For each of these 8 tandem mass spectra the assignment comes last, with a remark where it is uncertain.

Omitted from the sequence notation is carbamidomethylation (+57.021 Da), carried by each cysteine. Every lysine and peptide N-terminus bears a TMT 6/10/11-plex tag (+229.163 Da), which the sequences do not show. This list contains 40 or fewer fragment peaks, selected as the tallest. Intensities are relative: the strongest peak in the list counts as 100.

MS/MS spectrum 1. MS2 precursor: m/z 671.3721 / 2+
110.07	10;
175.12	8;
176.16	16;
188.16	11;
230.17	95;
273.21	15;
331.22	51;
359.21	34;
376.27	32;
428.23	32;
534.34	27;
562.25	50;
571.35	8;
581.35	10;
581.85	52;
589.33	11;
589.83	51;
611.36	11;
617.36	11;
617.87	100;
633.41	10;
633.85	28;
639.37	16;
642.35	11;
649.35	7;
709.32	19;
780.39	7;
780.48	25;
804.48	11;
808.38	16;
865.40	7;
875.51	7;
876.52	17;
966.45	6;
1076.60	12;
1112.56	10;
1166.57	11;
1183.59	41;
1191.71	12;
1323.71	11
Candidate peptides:
- GCDFVGTK [90%]
Elemental formula: C53[13C]8H98N12[15N]2O17S
Calculated monoisotopic mass: 1340.7164 Da
Mass error: +9.9 ppm
Backbone bonds with an ion: 5 of 7
Protein: Uncharacterized protein (NEMVEDRAFT_v1g245210, A7SGX8)
Residues: 152-159
Measured neutral mass: 1340.730 Da
Peak assignments:
| m/z | ion |
|---|---|
| 376.27 | y_1 |
| 534.34 | y_3 |
| 633.41 | y_4 |
| 780.48 | y_5 |
| 562.25 | b_3 |
| 709.32 | b_4 |
| 808.38 | b_5 |
| 865.40 | b_6 |
| 966.45 | b_7 |
| 780.39 | a_5 |
| 230.17 | intact tag |

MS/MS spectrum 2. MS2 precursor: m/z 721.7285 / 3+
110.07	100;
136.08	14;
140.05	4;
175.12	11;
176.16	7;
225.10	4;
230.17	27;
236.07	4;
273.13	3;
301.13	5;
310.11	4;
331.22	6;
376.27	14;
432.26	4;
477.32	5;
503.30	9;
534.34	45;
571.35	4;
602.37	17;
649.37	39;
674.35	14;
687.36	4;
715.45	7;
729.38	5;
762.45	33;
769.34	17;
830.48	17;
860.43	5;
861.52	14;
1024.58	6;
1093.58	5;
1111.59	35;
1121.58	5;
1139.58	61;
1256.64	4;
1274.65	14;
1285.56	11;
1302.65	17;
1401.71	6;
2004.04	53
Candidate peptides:
- TTAVLDGDHYVLN(deam)GTK [99%]
Elemental formula: C90[13C]8H157N21[15N]2O31
Calculated monoisotopic mass: 2162.1625 Da
Mass error: +0.5 ppm
Backbone bonds with an ion: 13 of 15
Protein: Short-chain specific acyl-CoA dehydrogenase, mitochondrial (NEMVEDRAFT_v1g179716, A7RMA8)
Residues: 175-190
Measured neutral mass: 2162.164 Da
Peak assignments:
| m/z | ion |
|---|---|
| 376.27 | y_1 |
| 477.32 | y_2 |
| 534.34 | y_3 |
| 649.37 | y_4 |
| 762.45 | y_5 |
| 861.52 | y_6 |
| 1024.58 | y_7 |
| 331.22 | b_1 |
| 432.26 | b_2 |
| 503.30 | b_3 |
| 602.37 | b_4 |
| 715.45 | b_5 |
| 830.48 | b_6 |
| 1139.58 | b_9 |
| 1302.65 | b_10 |
| 1401.71 | b_11 |
| 1121.58 | b_9-H2O |
| 1111.59 | a_9 |
| 1274.65 | a_10 |
| 273.13 | internal HY-CO |
| 301.13 | internal HY |
| 310.11 | internal GDH |
| 110.07 | Imm-H |
| 136.08 | Imm-Y |
| 230.17 | intact tag |

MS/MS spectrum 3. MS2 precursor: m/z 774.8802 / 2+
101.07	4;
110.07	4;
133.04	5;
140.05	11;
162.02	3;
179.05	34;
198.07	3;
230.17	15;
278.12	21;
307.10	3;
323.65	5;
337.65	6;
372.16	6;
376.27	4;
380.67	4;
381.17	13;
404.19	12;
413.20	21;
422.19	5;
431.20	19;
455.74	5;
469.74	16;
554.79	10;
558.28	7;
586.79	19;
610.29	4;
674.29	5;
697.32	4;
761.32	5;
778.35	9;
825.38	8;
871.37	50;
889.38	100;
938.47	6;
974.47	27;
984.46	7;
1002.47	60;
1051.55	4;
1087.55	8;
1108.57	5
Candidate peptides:
- M(ox)CHSQLIGVVC [85%]
- MCH(ox)SQLIGVVC [15%]
Elemental formula: C61[13C]4H110N17[15N]O19S3
Calculated monoisotopic mass: 1547.7461 Da
Mass error: -0.2 ppm
Backbone bonds with an ion: 8 of 10
Protein: Uncharacterized protein (NEMVEDRAFT_v1g11770, A7SBY8)
Residues: 11-21
Measured neutral mass: 1547.746 Da
Peak assignments under the best match:
| m/z | ion |
|---|---|
| 179.05 | y_1 |
| 278.12 | y_2 |
| 674.29 | b_3 |
| 761.32 | b_4 |
| 889.38 | b_5 |
| 1002.47 | b_6 |
| 558.28 | b_7²⁺ |
| 586.79 | b_8²⁺ |
| 610.29 | b_3-CH4SO |
| 697.32 | b_4-CH4SO |
| 825.38 | b_5-CH4SO |
| 871.37 | b_5-H2O |
| 938.47 | b_6-CH4SO |
| 984.46 | b_6-H2O |
| 1051.55 | b_7-CH4SO |
| 1108.57 | b_8-CH4SO |
| 974.47 | a_6 |
| 101.07 | Imm-Q |
| 110.07 | Imm-H |
| 133.04 | Imm-C(cam) |
| 230.17 | intact tag |

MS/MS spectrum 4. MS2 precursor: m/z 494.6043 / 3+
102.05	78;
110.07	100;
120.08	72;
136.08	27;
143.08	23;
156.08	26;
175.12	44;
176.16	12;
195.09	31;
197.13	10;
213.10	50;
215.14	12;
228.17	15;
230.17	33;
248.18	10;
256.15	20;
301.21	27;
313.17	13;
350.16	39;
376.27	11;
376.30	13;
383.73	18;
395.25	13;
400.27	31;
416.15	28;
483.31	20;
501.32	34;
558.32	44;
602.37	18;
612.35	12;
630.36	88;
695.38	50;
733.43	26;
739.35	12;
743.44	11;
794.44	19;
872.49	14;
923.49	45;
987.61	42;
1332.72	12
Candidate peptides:
- AVTELEFLHGH [99%]
Elemental formula: C65[13C]4H105N16[15N]O19
Calculated monoisotopic mass: 1480.7877 Da
Mass error: +2.3 ppm
Backbone bonds with an ion: 9 of 10
Protein: DUF4062 domain-containing protein (NEMVEDRAFT_v1g133949, A7SVC1)
Residues: 114-124
Measured neutral mass: 1480.791 Da
Peak assignments:
| m/z | ion |
|---|---|
| 156.08 | y_1 |
| 213.10 | y_2 |
| 350.16 | y_3 |
| 739.35 | y_6 |
| 301.21 | b_1 |
| 400.27 | b_2 |
| 501.32 | b_3 |
| 630.36 | b_4 |
| 743.44 | b_5 |
| 872.49 | b_6 |
| 195.09 | y_2-H2O |
| 483.31 | b_3-H2O |
| 612.35 | b_4-H2O |
| 602.37 | a_4 |
| 102.05 | Imm-E |
| 110.07 | Imm-H |
| 120.08 | Imm-F |
| 230.17 | intact tag |

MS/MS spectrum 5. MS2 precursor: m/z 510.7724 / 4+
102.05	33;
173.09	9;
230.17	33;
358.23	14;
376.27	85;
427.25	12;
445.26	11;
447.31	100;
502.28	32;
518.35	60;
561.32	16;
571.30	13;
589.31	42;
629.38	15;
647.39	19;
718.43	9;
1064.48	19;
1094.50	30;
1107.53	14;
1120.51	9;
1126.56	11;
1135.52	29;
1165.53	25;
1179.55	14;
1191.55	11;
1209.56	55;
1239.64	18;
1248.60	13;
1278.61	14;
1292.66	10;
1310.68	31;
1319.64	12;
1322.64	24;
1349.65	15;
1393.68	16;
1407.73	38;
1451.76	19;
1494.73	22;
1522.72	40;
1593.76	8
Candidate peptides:
- QSGSPALETALAEAAK with a calcium ion in place of two protons (+37.947 Da); the site is not settled [90%]
Protein: VWFA domain-containing protein (NEMVEDRAFT_v1g207953, A7S7E3)
Residues: 380-395
Measured neutral mass: 2039.060 Da
Peak assignments:
| m/z | ion |
|---|---|
| 376.27 | y_1 |
| 447.31 | y_2 |
| 518.35 | y_3 |
| 647.39 | y_4 |
| 718.43 | y_5 |
| 1451.76 | y_12 |
| 358.23 | b_1 |
| 445.26 | b_2 |
| 502.28 | b_3 |
| 589.31 | b_4 |
| 1209.56 | b_10 |
| 1322.64 | b_11 |
| 1393.68 | b_12 |
| 1522.72 | b_13 |
| 1593.76 | b_14 |
| 629.38 | y_4-H2O |
| 427.25 | b_2-H2O |
| 571.30 | b_4-H2O |
| 1120.51 | b_9-H2O |
| 1191.55 | b_10-H2O |
| 561.32 | a_4 |
| 1494.73 | a_13 |
| 173.09 | internal TA |
| 102.05 | Imm-E |
| 230.17 | intact tag |

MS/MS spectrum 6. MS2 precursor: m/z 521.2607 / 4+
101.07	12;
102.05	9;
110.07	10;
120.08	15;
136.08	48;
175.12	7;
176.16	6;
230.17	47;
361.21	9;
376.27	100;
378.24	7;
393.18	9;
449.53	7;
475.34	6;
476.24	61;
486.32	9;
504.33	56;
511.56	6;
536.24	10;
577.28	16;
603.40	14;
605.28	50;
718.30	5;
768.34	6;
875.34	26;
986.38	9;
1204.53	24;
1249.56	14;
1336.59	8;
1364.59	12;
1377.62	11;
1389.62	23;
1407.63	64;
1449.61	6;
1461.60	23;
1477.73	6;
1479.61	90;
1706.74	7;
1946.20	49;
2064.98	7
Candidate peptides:
- MDEYGSITISDVQK with a potassium ion in place of a proton (+37.956 Da); the site is not settled [90%]
Protein: Uncharacterized protein (NEMVEDRAFT_v1g236748, A7RYG0)
Residues: 157-170
Measured neutral mass: 2081.014 Da
Peak assignments:
| m/z | ion |
|---|---|
| 376.27 | y_1 |
| 504.33 | y_2 |
| 603.40 | y_3 |
| 1477.73 | y_11 |
| 361.21 | b_1 |
| 476.24 | b_2 |
| 605.28 | b_3 |
| 768.34 | b_4 |
| 1479.61 | b_11 |
| 1706.74 | b_13 |
| 486.32 | y_2-H2O |
| 1461.60 | b_11-H2O |
| 577.28 | a_3 |
| 101.07 | Imm-Q |
| 102.05 | Imm-E |
| 136.08 | Imm-Y |
| 230.17 | intact tag |

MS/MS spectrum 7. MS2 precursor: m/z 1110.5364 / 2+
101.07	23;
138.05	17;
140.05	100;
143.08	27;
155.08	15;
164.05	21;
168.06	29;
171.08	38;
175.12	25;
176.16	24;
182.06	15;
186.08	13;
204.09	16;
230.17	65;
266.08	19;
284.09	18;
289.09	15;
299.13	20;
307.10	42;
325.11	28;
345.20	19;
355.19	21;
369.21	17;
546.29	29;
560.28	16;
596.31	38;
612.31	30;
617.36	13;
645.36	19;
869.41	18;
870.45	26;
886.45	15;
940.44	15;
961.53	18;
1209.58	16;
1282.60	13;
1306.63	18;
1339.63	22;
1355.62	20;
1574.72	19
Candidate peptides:
- GVCVPGCSPN(deam)AQCVAISGR at M+1 [35%]
- GVCVPGCSPNAQ(deam)CVAISGR at M+1 [20%]
- GVCVPGCSPNAQCVAISGR at M+2 [5%]
- something unlisted [40%]
Measured neutral mass: 2219.058 Da (M+1 peak)
Peak assignments under the best match:
| m/z | ion |
|---|---|
| 175.12 | y_1 |
| 1574.72 | y_15 |
| 546.29 | b_3 |
| 645.36 | b_4 |
| 617.36 | a_4 |
| 101.07 | Imm-Q |
| 230.17 | intact tag |

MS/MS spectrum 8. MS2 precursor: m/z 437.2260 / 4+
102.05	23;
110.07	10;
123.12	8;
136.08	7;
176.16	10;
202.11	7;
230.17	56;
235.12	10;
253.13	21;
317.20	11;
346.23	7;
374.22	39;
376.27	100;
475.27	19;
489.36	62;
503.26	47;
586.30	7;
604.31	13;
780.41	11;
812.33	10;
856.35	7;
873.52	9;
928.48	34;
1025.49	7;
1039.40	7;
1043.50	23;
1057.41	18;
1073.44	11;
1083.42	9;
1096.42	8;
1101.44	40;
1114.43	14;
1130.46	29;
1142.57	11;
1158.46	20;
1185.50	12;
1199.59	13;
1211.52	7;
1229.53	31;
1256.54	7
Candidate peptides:
- SGETVDMNGVLK, carrying a calcium ion in place of two protons (+37.947 Da) at an undetermined site [90%]
Protein: F-actin-capping protein subunit alpha (NEMVEDRAFT_v1g242138, A7S181)
Residues: 183-194
Measured neutral mass: 1744.875 Da
Peak assignments:
| m/z | ion |
|---|---|
| 376.27 | y_1 |
| 489.36 | y_2 |
| 1043.50 | y_7 |
| 1142.57 | y_8 |
| 317.20 | b_1 |
| 374.22 | b_2 |
| 503.26 | b_3 |
| 604.31 | b_4 |
| 856.35 | b_6 |
| 1101.44 | b_8 |
| 1158.46 | b_9 |
| 1025.49 | y_7-H2O |
| 586.30 | b_4-H2O |
| 1083.42 | b_8-H2O |
| 346.23 | a_2 |
| 475.27 | a_3 |
| 1073.44 | a_8 |
| 1130.46 | a_9 |
| 102.05 | Imm-E |
| 230.17 | intact tag |

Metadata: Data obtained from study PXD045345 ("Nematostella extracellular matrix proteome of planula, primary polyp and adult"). Sample organism: Nematostella vectensis. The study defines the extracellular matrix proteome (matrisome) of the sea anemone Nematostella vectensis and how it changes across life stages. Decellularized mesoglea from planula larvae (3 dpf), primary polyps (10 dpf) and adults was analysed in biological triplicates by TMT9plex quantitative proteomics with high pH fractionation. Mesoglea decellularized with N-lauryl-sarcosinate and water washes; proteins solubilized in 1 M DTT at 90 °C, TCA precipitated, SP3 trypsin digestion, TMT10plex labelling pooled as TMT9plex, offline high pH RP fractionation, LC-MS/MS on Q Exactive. The sample was digested using trypsin. The spectra were recorded on Q Exactive.